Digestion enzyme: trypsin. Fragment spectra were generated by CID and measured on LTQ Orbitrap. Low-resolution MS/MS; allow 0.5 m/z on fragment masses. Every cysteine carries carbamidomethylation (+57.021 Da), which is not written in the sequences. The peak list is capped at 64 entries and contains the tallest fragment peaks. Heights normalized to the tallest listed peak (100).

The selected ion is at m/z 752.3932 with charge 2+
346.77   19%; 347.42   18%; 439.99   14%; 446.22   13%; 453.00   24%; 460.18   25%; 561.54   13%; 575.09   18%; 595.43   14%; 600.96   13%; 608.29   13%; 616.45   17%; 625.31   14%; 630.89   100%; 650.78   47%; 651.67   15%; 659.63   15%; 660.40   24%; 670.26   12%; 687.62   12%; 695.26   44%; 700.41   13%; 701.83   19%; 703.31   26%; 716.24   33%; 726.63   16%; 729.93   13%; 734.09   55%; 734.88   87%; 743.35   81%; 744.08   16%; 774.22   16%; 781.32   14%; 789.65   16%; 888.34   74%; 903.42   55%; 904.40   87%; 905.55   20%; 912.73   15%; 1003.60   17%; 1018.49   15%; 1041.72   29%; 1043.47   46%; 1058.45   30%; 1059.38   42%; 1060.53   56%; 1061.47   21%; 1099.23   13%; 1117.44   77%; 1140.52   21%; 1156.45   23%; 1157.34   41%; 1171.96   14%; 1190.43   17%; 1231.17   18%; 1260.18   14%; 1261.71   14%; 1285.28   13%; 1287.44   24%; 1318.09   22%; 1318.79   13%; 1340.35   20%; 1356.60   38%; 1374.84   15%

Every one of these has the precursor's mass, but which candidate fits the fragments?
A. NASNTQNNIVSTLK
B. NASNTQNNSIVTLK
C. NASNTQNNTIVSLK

C, NASNTQNNTIVSLK. Match counts for b and y ions: 10 for A, 11 for B and 14 for C.

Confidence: 0.99
Labelled peaks: 446.22 is y4, 460.18 is a5, 660.40 is y6, 695.26 is y13++, 743.35 is precursor-H2O++, 774.22 is y7, 888.34 is y8, 1058.45 is b10, 1117.44 is y10, 1157.34 is b11, 1318.79 is y12